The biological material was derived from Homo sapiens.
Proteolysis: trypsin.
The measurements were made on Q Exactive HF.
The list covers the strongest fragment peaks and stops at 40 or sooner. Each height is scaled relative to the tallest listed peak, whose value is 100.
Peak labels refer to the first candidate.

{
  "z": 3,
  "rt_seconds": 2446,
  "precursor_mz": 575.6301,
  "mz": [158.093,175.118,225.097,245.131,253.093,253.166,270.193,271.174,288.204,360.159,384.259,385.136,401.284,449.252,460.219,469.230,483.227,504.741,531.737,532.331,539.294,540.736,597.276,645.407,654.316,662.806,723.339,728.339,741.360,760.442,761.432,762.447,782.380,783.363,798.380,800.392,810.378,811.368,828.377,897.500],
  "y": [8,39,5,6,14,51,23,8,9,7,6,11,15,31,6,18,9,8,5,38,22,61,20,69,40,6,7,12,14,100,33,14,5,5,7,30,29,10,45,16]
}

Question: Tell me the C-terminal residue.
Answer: Arginine, R.

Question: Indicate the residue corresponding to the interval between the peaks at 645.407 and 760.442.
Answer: With a residue mass of 115.027, aspartate (D) matches the gap of 115.035.

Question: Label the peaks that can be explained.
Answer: 158.093 -> y1-NH3, 175.118 -> y1, 225.097 -> int. SH, 245.131 -> int. LM, 253.093 -> int. HD, 253.166 -> b2-NH3, 270.193 -> b2, 271.174 -> y2-NH3, 288.204 -> y2, 360.159 -> int. DLM, 384.259 -> y3-NH3, 385.136 -> int. PGDD, 401.284 -> y3, 449.252 -> y7 2+, 483.227 -> b9 2+, 531.737 -> b10-H2O 2+, 532.331 -> y4, 539.294 -> b5, 540.736 -> b10 2+, 597.276 -> b11 2+, 645.407 -> y5, 654.316 -> b6, 662.806 -> b12 2+, 723.339 -> b7-H2O, 728.339 -> y13 2+, 741.360 -> b7, 760.442 -> y6, 800.392 -> a8, 810.378 -> b8-H2O, 811.368 -> b8-NH3, 828.377 -> b8, 897.500 -> y7

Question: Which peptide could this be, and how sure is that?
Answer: LRPGDDSSHDLMLLR
Est. probability: 99%

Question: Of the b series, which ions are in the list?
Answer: b2, b5, b6, b7, b8, b9, b10, b11 and b12.